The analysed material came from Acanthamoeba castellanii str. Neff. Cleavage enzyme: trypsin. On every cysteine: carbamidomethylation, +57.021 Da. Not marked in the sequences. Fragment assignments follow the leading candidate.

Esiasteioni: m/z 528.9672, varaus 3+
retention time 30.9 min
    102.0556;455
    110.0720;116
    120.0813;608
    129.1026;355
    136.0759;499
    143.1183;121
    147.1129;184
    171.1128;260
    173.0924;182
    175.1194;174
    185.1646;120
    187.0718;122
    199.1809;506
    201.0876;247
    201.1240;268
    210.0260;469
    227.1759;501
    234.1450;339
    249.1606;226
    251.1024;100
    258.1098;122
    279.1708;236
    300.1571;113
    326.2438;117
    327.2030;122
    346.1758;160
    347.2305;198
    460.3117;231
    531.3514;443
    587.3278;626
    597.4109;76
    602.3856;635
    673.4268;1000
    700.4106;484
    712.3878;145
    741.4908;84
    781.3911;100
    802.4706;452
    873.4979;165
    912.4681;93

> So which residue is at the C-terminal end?
K, that is, lysine.

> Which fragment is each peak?
y1 147.1129
y2 234.1450
y3 347.2305
y4 460.3117
y5 531.3514
y6 602.3856
y7 673.4268
y8 802.4706
y9 873.4979
b2 227.1759
b3 326.2438
b7 712.3878
b9 912.4681
y1-H2O 129.1026
a2 199.1809
internal VA-CO 143.1183
internal VA 171.1128
internal AE-CO 173.0924
internal EG 187.0718
internal AE 201.0876
internal IS 201.1240
internal AEG 258.1098
internal VAE 300.1571
internal AAAL 327.2030
imm. E 102.0556

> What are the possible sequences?
IIVAEGEAEAAALISK [99%]